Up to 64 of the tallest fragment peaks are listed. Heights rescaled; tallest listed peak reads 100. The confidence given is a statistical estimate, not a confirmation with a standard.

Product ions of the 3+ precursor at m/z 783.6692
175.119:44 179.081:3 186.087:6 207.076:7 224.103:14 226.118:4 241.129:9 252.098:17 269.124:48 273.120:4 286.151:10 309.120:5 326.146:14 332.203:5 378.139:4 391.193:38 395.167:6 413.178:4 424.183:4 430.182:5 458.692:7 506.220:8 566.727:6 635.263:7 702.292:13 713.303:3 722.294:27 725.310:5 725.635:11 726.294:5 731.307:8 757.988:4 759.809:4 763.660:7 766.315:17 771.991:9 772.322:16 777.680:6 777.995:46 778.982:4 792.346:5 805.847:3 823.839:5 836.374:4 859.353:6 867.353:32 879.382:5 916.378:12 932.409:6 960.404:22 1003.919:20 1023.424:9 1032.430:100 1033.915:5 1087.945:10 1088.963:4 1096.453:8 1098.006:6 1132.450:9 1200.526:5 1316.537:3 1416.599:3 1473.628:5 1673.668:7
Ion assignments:
  175.12 y(1) +R
  391.19 y(3) +SE
  506.22 y(4) +D
  635.26 y(5) +E
  722.29 y(6) +S
  859.35 y(7) +H
  430.18 y(7)++
  916.38 y(8) +G
  458.69 y(8)++
  1132.45 y(10) +SE
  566.73 y(10)++
  702.29 y(12)++ +RD
  759.81 y(13)++ +D
  823.84 y(14)++ +Q
  867.35 y(15)++ +S
  960.40 y(17)++ +SV
  1003.92 y(18)++ +S
  1032.43 y(19)++ +G
  1096.45 y(20)++ +Q
  731.31 y(20)+++
  286.15 b(2) +R[Deamidated]Q
  1023.42 b(19)++
  1087.95 b(20)++ +E
  269.12 b(2)-NH3
  326.15 b(3)-NH3
  413.18 b(4)-NH3
  1200.53 b(11)-NH3
  1416.60 b(13)-NH3
  1473.63 b(14)-NH3
  805.85 b(15)-NH3++
  778.00 prec-NH3+++
  186.09 QG internal
  273.12 QGS internal
Candidate peptides:
1. R[Deamidated]QGSSVSQDRDSEGHSEDSER (0.90)
Modified residues: citrullination on R1
Elemental formula: C88H141N33O43
Monoisotopic mass: 2347.9861 Da
Precursor error: -0.1 ppm
Bond coverage: 17 of 20
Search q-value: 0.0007
Protein: Filaggrin (FLG, P20930)
Taxon: Homo sapiens
Order not shown by the fragments: S5-V6, R10-D11, S12-E13

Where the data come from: This sample is of Homo sapiens origin. Experimental condition: material: reconstructed human epidermis; treatment: phthalic anhydride (13C). Enzyme used for proteolysis: trypsin. The instrument was Q Exactive HF.